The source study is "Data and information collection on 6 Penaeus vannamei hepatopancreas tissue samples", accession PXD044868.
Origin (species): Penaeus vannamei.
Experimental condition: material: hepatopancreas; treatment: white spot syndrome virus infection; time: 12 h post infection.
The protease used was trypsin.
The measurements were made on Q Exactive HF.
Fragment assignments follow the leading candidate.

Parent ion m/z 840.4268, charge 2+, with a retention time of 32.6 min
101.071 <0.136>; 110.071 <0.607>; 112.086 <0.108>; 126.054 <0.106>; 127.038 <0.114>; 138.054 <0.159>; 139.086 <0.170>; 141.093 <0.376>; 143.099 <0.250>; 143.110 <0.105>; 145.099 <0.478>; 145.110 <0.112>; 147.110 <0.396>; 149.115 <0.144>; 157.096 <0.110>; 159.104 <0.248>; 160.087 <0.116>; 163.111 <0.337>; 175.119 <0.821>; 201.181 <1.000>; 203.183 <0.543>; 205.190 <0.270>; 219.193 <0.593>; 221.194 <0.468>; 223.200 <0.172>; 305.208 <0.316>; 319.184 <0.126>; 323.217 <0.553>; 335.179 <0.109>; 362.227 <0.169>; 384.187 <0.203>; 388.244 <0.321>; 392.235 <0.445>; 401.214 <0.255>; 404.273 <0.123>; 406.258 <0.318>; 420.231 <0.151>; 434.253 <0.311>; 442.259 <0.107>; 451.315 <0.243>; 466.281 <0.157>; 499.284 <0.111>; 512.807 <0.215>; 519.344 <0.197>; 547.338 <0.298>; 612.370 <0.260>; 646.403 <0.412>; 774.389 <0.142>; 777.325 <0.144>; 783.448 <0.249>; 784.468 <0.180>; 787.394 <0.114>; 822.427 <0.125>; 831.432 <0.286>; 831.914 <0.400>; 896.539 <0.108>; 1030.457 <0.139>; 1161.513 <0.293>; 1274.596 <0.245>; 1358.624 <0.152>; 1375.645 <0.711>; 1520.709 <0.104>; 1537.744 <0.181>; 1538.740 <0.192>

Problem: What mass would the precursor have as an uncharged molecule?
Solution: Neutral mass: 1678.839 Da; formula: (m/z − 1.00728) × 2.

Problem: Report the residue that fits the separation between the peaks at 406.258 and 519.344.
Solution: The gap is 113.086, which matches leucine or isoleucine (L/I), residue mass 113.084.

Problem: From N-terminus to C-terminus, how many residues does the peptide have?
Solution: A total of 11 residues.

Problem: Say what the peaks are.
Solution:
101.071: imm. Q
112.086: imm. R-17
175.119: y1
384.187: y3-17
401.214: y3
406.258: b1
519.344: b2
831.914: precursor-17(2+)
1161.513: y9
1274.596: y10

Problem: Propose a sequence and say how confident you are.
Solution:
1) (+304.21)-TIMQNNLC(+57.02)PER 0.99

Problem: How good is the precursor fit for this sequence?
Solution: The theoretical m/z is 840.4292, which gives an error of -2.8 ppm.

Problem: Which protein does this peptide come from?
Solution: Leucine-rich repeat-containing protein 47 (C7M84_018892, A0A423SG74), residues 199 to 209.

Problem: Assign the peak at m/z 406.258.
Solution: m/z 406.258: b1, the first residue (T), charge 1+.